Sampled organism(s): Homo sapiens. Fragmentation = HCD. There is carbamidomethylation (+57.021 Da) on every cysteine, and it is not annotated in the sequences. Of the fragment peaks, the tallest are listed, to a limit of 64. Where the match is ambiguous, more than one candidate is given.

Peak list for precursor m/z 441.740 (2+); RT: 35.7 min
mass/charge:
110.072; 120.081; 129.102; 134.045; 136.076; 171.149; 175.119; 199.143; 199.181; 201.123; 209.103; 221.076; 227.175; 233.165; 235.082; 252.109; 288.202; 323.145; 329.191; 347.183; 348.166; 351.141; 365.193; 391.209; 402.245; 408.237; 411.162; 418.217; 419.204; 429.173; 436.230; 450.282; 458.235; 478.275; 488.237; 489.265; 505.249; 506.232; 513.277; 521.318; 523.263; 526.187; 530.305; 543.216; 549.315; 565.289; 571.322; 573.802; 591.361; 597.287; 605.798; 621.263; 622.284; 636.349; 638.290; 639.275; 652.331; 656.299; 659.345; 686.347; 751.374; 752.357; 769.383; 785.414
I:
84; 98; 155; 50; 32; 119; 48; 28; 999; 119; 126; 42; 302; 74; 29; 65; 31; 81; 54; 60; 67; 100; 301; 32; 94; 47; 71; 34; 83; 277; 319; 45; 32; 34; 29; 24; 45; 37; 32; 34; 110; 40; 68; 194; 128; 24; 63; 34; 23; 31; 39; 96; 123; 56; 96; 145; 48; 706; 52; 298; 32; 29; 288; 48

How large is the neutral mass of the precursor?
The neutral mass is 881.465 Da, from (m/z − 1.00728) × 2.

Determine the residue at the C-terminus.
Aspartate, symbol D.

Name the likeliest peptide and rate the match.
LLLNHASD
Confidence: 99%

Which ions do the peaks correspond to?
199.181 -> a2, 656.299 -> y6, 436.230 -> internal-LNHA, 227.175 -> b2, 365.193 -> internal-LNH, 769.383 -> y7, 429.173 -> y4, 543.216 -> y5, 639.275 -> y6-NH3, 209.103 -> internal-HA, 638.290 -> y6-H2O, 110.072 -> immonium H, 323.145 -> internal-NHA, 411.162 -> y4-H2O, 252.109 -> internal-NH, 134.045 -> y1, 221.076 -> y2, 526.187 -> y5-NH3, 478.275 -> internal-LLNH, 751.374 -> y7-H2O, 752.357 -> y7-NH3, 591.361 -> b5